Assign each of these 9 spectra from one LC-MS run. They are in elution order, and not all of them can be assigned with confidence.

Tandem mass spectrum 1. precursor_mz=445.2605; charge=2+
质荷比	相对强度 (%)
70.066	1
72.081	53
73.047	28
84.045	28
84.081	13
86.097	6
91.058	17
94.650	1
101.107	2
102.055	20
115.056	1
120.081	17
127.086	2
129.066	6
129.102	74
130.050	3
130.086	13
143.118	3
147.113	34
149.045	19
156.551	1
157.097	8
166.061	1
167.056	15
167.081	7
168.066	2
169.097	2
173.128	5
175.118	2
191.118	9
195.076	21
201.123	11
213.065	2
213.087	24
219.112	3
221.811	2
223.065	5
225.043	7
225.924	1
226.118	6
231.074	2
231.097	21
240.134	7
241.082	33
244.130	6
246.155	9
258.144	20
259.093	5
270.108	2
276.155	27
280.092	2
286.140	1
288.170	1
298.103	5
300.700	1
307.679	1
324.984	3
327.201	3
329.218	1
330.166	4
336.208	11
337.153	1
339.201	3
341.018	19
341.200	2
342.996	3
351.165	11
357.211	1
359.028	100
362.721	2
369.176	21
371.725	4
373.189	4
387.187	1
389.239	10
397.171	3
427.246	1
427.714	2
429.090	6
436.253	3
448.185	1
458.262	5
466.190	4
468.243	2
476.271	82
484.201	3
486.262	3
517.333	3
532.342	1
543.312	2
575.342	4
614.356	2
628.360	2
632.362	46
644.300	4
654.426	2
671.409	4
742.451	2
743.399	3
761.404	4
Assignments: nothing assigned
Leading candidate: unidentified

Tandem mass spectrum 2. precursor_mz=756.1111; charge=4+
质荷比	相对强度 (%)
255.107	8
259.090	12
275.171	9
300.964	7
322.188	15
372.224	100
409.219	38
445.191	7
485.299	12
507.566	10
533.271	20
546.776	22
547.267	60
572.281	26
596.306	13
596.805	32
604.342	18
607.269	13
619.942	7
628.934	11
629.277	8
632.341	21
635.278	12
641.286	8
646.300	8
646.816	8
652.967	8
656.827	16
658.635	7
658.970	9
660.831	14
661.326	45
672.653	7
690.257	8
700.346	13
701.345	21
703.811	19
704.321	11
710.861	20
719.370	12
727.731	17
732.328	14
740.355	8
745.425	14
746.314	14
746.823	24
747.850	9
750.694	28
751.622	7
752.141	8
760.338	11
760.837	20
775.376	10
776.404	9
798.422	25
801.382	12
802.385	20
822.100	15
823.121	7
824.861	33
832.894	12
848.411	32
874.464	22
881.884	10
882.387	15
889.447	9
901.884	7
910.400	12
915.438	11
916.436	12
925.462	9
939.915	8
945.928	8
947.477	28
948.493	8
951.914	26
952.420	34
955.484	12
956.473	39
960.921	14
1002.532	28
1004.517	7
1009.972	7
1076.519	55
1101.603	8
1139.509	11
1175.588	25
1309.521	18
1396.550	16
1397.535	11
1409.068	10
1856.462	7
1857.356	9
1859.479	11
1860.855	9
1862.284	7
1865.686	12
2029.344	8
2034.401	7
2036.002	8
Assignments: y(3) 275.171, y(4) 372.224, y(5) 485.299, y(6) 632.341, y(7) 745.425, y(8) 874.464, y(9) 1002.532, y(10) 1101.603, b(13)(2+) 646.300, b(14)(2+) 703.811, b(15)(2+) 732.328, b(16)(2+) 760.837, b(16)(3+) 507.566, b(17)(2+) 824.861, b(18)(2+) 881.884, b(19)(2+) 910.400, b(19)(3+) 607.269, b(20)(2+) 960.921, b(27)(3+) 916.436, b(19)-NH3(2+) 901.884, b(20)-H2O(2+) 951.914, b(20)-NH3(2+) 952.420, p-H2O(4+) 751.622, b(18)(2+) M+1 882.387
Leading candidate: GRGGPPGQFHDNAN(+0.98)GGQNGTVQEIM(+15.99)IPAGK (95%)
Calculated monoisotopic mass: 3020.4159 Da
Error: -0.2 ppm
Protein: Far upstream element-binding protein 2 (KHSRP, Q92945)
Protein's organism: Homo sapiens

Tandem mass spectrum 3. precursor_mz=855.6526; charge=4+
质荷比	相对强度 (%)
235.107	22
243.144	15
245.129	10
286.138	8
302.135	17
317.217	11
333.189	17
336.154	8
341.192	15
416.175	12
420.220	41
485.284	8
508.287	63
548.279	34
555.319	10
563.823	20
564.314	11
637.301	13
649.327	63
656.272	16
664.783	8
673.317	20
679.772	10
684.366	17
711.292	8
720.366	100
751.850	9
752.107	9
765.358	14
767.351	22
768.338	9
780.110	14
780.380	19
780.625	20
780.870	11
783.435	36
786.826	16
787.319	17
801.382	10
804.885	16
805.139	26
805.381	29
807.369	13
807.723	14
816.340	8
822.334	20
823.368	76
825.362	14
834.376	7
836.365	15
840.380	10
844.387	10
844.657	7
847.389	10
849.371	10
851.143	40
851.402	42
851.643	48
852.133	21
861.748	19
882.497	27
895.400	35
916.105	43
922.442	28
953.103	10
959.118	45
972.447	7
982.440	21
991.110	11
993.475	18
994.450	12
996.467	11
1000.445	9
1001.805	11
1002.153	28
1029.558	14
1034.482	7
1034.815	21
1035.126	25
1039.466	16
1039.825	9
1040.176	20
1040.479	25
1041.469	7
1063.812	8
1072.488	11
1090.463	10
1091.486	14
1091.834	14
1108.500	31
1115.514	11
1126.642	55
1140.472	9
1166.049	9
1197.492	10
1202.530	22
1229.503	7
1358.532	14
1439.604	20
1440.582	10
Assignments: nothing assigned
Leading candidate: no reliable match

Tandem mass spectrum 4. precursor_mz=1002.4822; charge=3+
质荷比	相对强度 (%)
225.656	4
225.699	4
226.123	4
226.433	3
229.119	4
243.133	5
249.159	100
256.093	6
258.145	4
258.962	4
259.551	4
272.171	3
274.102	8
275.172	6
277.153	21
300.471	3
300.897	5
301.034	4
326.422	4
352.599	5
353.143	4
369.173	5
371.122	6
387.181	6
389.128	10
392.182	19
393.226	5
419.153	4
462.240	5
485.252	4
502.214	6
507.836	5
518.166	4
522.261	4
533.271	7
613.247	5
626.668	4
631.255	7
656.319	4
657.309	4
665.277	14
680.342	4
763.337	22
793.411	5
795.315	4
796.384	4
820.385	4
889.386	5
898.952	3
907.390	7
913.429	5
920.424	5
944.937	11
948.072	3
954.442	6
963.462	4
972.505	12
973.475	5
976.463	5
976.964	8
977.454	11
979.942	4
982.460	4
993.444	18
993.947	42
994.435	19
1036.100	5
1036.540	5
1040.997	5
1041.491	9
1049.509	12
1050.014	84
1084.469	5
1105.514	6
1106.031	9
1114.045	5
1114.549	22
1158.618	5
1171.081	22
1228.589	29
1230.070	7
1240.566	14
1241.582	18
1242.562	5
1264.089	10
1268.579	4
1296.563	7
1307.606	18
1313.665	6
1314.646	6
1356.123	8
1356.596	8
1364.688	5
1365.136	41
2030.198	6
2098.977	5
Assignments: y(3) 462.240, y(4) 533.271, y(10) 1314.646, y(15)(2+) 944.937, y(17)(2+) 1050.014, y(18)(2+) 1114.549, y(19)(2+) 1171.081, y(20)(2+) 1228.589, y(21)(2+) 1264.089, y(22)(2+) 1307.606, y(23)(2+) 1365.136, b(2) 277.153, b(3) 392.182, b(6) 665.277, b(8) 907.390, y(2)-H2O 258.145, y(17)-H2O(2+) 1040.997, y(17)-NH3(2+) 1041.491, y(18)-H2O(2+) 1105.514, y(18)-NH3(2+) 1106.031, y(23)-H2O(2+) 1356.123, b(8)-H2O 889.386, a(2) 249.159, internal ID 229.119, internal LE 243.133, internal DSA-H2O 256.093, internal DSA 274.102, internal DSAD 389.128, internal PITSQE 656.319
Leading candidate: YIDSADLEPITSQEEPVRYHEAWQ(+0.98)K (70%)

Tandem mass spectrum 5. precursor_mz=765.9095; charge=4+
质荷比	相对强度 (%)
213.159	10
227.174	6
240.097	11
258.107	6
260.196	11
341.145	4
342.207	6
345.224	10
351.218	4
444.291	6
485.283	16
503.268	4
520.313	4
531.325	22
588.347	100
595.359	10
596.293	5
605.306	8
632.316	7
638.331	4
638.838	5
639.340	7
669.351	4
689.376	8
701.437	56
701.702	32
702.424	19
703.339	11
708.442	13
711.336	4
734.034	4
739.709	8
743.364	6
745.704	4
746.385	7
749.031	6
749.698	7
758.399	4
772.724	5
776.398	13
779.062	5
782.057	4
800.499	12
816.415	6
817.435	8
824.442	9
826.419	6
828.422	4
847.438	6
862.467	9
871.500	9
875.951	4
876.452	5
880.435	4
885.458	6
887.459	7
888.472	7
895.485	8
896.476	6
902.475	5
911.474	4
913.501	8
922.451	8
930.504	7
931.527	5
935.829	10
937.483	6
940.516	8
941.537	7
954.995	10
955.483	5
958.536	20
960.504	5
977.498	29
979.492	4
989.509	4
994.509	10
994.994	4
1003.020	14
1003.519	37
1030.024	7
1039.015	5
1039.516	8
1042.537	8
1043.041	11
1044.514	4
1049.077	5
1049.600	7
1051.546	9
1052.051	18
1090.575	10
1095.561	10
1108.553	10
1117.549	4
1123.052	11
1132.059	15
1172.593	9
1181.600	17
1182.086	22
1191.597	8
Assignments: y(2) 260.196, y(10)(2+) 638.838, y(11)(2+) 703.339, y(13)(2+) 826.419, y(14)(2+) 875.951, y(15)(2+) 911.474, y(16)(2+) 954.995, y(17)(2+) 1003.519, y(17)(3+) 669.351, y(18)(2+) 1052.051, y(18)(3+) 701.702, y(19)(2+) 1095.561, b(5) 595.359, b(6) 708.442, b(7) 871.500, b(8) 958.536, y(15)-H2O(2+) 902.475, y(17)-H2O(2+) 994.509, y(17)-NH3(2+) 994.994, y(18)-H2O(2+) 1043.041, b(8)-H2O 940.516, b(18)-H2O(2+) 989.509, internal EPN 341.145, y(14)(2+) M+1 876.452
Leading candidate: LREPVLYSPPSAVFVEPNRN(+0.98)EYLELK (45%) or LREPVLYSPPSAVFVEPN(+0.98)RNEYLELK (35%)
The peaks do not settle the modification site.

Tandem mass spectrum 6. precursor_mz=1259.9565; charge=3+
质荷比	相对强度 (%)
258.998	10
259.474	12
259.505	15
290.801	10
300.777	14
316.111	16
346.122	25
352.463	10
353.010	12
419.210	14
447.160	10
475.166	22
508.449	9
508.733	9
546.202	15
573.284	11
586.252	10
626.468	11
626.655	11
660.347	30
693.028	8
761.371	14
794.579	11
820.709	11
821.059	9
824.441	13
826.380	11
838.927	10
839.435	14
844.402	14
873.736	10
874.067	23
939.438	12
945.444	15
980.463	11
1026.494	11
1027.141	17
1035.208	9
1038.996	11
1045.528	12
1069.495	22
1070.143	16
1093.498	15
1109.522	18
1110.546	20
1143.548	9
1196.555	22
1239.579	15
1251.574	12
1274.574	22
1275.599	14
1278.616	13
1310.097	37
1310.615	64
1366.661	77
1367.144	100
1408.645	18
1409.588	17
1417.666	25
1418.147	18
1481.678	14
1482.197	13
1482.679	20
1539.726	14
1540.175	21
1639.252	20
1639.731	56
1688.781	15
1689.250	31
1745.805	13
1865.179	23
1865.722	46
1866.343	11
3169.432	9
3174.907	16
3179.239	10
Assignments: y(10) 1045.528, b(7) 824.441, b(12)(2+) 660.347, b(15)(2+) 838.927, b(20)(2+) 1109.522, b(24)(2+) 1274.574, b(25)(2+) 1310.097, b(26)(2+) 1366.661, b(28)(2+) 1481.678, b(31)(2+) 1639.252, b(32)(2+) 1688.781, b(27)-NH3(2+) 1408.645, b(15)(2+) M+1 839.435
Leading candidate: AALFQHRPPGPFPIM(+15.99)GPEEEGDSAAITEDEAVLVLG at M+1 (90%)
Calculated monoisotopic mass: 3775.8403 Da
Protein: Phosphorylase b kinase gamma catalytic chain, liver/testis isoform (PHKG2, P15735)
Protein's organism: Homo sapiens

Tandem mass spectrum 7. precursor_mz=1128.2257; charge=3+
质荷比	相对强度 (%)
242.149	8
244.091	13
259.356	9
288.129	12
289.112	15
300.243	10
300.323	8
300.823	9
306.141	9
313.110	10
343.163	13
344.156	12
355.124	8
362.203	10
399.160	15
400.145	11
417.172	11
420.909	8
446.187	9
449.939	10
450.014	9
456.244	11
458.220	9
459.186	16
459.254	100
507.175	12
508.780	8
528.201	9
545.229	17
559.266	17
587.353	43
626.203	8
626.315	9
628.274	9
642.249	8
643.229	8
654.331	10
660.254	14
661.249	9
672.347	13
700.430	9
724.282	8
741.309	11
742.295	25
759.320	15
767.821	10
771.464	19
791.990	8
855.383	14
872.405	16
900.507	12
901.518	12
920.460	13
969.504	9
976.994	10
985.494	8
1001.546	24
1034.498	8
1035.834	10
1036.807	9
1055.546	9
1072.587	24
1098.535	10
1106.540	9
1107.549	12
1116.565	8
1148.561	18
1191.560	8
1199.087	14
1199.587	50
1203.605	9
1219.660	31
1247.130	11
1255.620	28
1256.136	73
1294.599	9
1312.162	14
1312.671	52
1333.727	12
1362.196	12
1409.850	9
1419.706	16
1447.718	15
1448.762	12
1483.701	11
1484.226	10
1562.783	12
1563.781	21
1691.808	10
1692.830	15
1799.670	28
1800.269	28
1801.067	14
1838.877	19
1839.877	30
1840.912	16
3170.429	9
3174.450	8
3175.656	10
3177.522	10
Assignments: nothing assigned
Leading candidate: none found

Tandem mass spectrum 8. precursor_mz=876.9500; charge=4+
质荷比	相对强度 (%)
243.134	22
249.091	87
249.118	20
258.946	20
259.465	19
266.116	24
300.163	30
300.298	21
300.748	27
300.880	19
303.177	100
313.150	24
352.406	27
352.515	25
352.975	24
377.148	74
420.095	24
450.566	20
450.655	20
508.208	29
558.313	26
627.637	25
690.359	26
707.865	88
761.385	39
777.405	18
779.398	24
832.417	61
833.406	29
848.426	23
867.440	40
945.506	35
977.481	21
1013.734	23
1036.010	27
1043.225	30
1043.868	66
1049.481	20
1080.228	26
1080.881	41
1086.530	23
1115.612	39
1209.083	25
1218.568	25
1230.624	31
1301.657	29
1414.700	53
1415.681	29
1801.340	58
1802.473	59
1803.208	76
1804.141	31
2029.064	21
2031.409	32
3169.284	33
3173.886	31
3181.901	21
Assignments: y(2) 303.177, y(6) 690.359, y(7) 761.385, y(8) 832.417, y(9) 945.506, y(11) 1115.612, y(11)(2+) 558.313, y(12) 1230.624, y(13) 1301.657, y(31)(3+) 1043.225, b(2) 249.091, b(3) 377.148, b(15)(2+) 777.405, b(3)-CH4SO 313.150
Leading candidate: TM(+15.99)QPLAVLAFHSAAVQCVAFTADGLLAAGSKDQR at M+1 (90%)
Calculated monoisotopic mass: 3502.7701 Da
Protein: Guanine nucleotide-binding protein subunit beta-like protein 1 (GNB1L, Q9BYB4)
Protein's organism: Homo sapiens

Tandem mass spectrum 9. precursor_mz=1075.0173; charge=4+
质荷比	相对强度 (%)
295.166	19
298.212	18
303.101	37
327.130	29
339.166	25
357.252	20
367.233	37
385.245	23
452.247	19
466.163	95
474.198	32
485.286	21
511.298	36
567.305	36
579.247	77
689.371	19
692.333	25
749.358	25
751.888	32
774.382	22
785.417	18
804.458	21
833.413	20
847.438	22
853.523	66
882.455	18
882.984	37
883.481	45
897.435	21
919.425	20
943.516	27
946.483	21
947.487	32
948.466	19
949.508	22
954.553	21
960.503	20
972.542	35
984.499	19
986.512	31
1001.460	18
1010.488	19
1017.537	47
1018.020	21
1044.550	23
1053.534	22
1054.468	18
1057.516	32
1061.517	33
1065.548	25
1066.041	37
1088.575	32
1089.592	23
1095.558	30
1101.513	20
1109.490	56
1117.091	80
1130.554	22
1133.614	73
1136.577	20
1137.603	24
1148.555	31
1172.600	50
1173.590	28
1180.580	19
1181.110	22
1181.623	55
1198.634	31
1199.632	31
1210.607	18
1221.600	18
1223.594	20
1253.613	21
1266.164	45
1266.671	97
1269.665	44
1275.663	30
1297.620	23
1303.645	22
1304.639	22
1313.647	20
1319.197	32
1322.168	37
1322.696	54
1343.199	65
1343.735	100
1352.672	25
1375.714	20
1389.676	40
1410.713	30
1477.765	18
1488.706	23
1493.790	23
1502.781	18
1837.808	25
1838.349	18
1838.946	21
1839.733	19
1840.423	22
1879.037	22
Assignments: y(20)(2+) 1109.490, b(3) 298.212, b(8) 833.413, b(9) 946.483, b(10) 1061.517, b(11) 1148.555, b(13) 1389.676, b(14) 1502.781, b(11)-H2O 1130.554, b(9) M+1 947.487
Leading candidate: LALYEDGALDSLQLLSSSSLPGLGLEQDRQGPEESDEFQS at M+3 (55%)

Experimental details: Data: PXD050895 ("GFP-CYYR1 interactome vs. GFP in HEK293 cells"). The material is from Homo sapiens. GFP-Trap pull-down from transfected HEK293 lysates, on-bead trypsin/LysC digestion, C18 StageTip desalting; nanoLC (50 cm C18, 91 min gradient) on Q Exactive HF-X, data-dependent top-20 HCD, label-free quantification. Sample conditions: strain: HEK293; material: cell lysate; extract: GFP-Trap affinity pull-down. Peptides were generated by digestion with trypsin. The mass spectrometer used was Q Exactive HF-X, with HCD as the fragmentation method.